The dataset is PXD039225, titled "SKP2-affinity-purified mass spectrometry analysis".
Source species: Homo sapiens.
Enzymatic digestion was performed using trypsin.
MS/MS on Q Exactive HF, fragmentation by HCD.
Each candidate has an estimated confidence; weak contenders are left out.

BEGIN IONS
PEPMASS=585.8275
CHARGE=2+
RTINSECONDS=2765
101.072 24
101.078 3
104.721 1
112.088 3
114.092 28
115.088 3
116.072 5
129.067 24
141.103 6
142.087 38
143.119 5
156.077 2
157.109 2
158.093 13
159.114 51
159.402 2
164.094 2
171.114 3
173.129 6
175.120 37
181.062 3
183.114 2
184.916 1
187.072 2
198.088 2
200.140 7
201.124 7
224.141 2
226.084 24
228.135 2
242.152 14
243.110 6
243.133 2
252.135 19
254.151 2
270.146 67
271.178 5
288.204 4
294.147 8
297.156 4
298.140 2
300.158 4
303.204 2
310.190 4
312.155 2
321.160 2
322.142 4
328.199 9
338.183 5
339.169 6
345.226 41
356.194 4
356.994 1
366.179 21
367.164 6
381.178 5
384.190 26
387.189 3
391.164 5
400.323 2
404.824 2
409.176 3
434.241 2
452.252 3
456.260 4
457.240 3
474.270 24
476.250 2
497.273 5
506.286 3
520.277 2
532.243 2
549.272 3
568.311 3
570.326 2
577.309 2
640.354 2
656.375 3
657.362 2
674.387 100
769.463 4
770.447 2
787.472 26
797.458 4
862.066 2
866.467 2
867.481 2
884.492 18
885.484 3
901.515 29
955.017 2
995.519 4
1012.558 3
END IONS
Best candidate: [Formyl]-LQNLSLEGLR, 90%
Formula: C50H87N15O17; Mass error: +0.0 ppm; Matched intensity: 73%; Cleavages seen: 8 of 9; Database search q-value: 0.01; Source protein: S-phase kinase-associated protein 2 (SKP2, Q13309); Position in protein: 208-217; Taxon: Homo sapiens
Interpreted peaks:
imm Q 101.07
imm R-NH3 112.09
a(1) 114.09
b(1) 142.09
int GL-CO 143.12
y(1)-H2O 157.11
y(1)-NH3 158.09
int GL 171.11
int LS-CO 173.13
y(1) 175.12
int LS-H2O 183.11
int EG 187.07
int NL-CO 200.14
int LS 201.12
int NL 228.14
a(2) 242.15
int QN 243.11
int LE 243.13
b(2)-H2O 252.14
b(2) 270.15
y(2)-NH3 271.18
y(2) 288.20
int LEG 300.16
y(3)-NH3 328.20
y(3) 345.23
a(3) 356.19
b(3)-H2O 366.18
b(3)-NH3 367.16
b(3) 384.19
int SLEG 387.19
y(4)-H2O 456.26
y(4)-NH3 457.24
y(4) 474.27
b(4) 497.27
y(9)-H2O(2+) 506.29
y(5)-NH3 570.33
y(6)-H2O 656.38
y(6)-NH3 657.36
y(6) 674.39
y(7)-H2O 769.46
y(7)-NH3 770.45
y(7) 787.47
y(8)-NH3 884.49
y(8) 901.52